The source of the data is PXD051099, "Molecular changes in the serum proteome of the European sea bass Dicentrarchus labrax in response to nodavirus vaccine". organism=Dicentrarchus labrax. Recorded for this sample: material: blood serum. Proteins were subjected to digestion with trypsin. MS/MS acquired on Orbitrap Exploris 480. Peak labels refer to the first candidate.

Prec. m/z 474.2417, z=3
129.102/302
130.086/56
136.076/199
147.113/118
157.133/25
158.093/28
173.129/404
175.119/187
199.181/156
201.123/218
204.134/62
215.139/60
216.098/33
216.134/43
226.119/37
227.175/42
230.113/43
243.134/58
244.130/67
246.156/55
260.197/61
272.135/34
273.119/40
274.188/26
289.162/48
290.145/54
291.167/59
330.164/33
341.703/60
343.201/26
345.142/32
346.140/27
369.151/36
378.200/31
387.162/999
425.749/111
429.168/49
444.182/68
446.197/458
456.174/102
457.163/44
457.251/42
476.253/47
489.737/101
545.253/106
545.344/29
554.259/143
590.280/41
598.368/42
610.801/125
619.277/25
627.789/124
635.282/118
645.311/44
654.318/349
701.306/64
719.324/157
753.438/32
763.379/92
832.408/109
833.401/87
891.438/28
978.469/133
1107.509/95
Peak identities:
y1 +K	147.11
y2 +G	204.13
y3 +S	291.17
y4 +S	378.20
y6 +C[Carbamidomethyl]P	635.28
y7 +K	763.38
y8 +Q	891.44
y9 +S	978.47
y9^2+	489.74
y10 +E	1107.51
y10^2+	554.26
y11^2+ +I	610.80
y12^2+ +S	654.32
b2 +IS	201.12
y1-18	129.10
y1-17	130.09
y10-18^2+	545.25
y12-18^2+	645.31
a2	173.13
internal SIE	330.16
internal ESQ	345.14
Hits:
* ISIESQKC[Carbamidomethyl]PSSGK: 0.99
Modifications: carbamidomethylation on C8
Chemical formula: C58H101N17O22S
Monoisotopic mass: 1419.7028 Da
Intensity explained: 39%
Bond coverage: 11 of 12
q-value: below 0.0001
Source protein: Integrin beta (LOC127368572, A0A8P4KA38)
Protein positions: 432-444
Measured neutral mass: 1419.703 Da
Residues the ladder does not order: C8-P9